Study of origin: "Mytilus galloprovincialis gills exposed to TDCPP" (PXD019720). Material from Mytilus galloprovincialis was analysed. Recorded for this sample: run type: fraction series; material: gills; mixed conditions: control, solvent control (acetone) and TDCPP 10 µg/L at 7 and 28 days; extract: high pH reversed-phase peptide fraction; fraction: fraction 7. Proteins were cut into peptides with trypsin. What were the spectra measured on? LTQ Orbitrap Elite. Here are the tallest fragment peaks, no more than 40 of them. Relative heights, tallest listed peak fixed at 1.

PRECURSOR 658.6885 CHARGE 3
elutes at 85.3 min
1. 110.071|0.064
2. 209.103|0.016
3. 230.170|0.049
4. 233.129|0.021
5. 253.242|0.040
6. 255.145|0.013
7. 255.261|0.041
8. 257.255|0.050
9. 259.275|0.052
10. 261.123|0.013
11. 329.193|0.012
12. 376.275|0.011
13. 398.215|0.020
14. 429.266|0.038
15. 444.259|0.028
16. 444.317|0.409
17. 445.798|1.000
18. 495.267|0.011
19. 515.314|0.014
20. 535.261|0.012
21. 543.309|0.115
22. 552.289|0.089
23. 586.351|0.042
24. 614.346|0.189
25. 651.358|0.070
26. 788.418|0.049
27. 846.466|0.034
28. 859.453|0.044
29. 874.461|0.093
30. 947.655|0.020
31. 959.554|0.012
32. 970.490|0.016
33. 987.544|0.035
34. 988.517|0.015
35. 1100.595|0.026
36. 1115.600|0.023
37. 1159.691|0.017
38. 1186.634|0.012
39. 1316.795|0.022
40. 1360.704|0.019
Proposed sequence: [+229.1629]-AQNAPYLQAHVGPS[-18.0106]GPR
Probability: 0.90
Share of listed intensity explained: 39%
Bonds covered: 12 of 16
Organism: Mytilus galloprovincialis
Neutral mass: 1973.044 Da
Fragment annotation:
- 329.193: y3
- 398.215: y4
- 495.267: y5
- 552.289: y6
- 651.358: y7
- 788.418: y8
- 859.453: y9
- 1100.595: y11
- 1360.704: y13
- 429.266: b2
- 543.309: b3
- 614.346: b4
- 874.461: b6
- 987.544: b7
- 1115.600: b8
- 1186.634: b9
- 255.145: y2-NH3
- 535.261: y6-NH3
- 970.490: y10-NH3
- 515.314: a3
- 586.351: a4
- 846.466: a6
- 959.554: a7
- 110.071: immonium H
- 230.170: cleaved tag